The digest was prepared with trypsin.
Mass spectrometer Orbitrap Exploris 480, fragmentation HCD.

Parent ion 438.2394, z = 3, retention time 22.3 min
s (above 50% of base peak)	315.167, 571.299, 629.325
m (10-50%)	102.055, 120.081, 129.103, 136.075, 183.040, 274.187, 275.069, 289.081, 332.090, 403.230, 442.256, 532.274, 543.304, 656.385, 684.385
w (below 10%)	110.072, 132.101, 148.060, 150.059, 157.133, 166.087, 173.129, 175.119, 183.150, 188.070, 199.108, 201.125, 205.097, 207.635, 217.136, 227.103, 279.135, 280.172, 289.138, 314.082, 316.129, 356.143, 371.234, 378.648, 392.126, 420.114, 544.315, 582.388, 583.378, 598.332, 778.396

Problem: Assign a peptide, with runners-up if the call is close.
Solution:
* RWVEIPEEVR - 0.99

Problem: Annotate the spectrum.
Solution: 102.055 [immonium E], 175.119 [y_1], 199.108 [internal PE-CO], 227.103 [internal PE], 274.187 [y_2], 315.167 [y_5^2+], 356.143 [internal PEE], 403.230 [y_3], 442.256 [b_3], 532.274 [y_4], 543.304 [a_4], 571.299 [b_4], 629.325 [y_5], 656.385 [a_5], 684.385 [b_5]

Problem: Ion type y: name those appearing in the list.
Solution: y1, y2, y3, y4 and y5.

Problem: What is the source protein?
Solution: Tryptophan synthase beta chain (trpB, A0A1M6HEH4, Desulfofundulus thermosubterraneus), residues 62 to 71.

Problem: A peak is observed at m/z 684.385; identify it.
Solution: The peak at m/z 684.385 is b_5: the first 5 residues (RWVEI), charge 1+.

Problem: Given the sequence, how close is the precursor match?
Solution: Theoretical m/z 438.2385; mass error +2.2 ppm.